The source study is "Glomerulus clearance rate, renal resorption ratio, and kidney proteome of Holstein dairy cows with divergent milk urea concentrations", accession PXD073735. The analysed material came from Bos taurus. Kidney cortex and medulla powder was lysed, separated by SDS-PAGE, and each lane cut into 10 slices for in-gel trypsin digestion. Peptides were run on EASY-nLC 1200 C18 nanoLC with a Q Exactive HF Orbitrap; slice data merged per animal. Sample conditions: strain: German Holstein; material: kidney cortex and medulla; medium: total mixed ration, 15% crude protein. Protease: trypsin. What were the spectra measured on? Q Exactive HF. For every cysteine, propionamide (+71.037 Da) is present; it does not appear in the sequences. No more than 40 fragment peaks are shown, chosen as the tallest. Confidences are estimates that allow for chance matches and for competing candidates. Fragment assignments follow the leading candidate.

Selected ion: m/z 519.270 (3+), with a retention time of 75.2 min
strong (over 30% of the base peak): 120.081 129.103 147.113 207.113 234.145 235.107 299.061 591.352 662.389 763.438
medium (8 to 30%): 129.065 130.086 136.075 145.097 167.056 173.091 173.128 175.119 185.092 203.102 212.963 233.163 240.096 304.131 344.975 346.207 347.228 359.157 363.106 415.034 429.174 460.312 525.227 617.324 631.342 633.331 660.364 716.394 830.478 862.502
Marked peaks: 120.08 imm. F | 129.10 y1-H2O+ | 130.09 y1-NH3+ | 145.10 TA-CO internal | 147.11 y1+ | 173.09 TA internal | 185.09 TT-H2O internal | 203.10 TT internal | 207.11 a2+ | 234.15 y2+ | 235.11 b2+ | 304.13 TAM internal | 347.23 y3+ | 359.16 TEQ internal | 460.31 y4+ | 591.35 y5+ | 662.39 y6+ | 763.44 y7+ | 862.50 y8+
Peptide matches:
  SFTTEQVTAMLLSK [0.90]
Theoretical neutral mass: 1554.7963 Da; Explained intensity: 61%; Organism: Bos taurus; Precursor neutral mass: 1554.788 Da; Residues whose order the peaks leave open: S1-F2, T3-Q6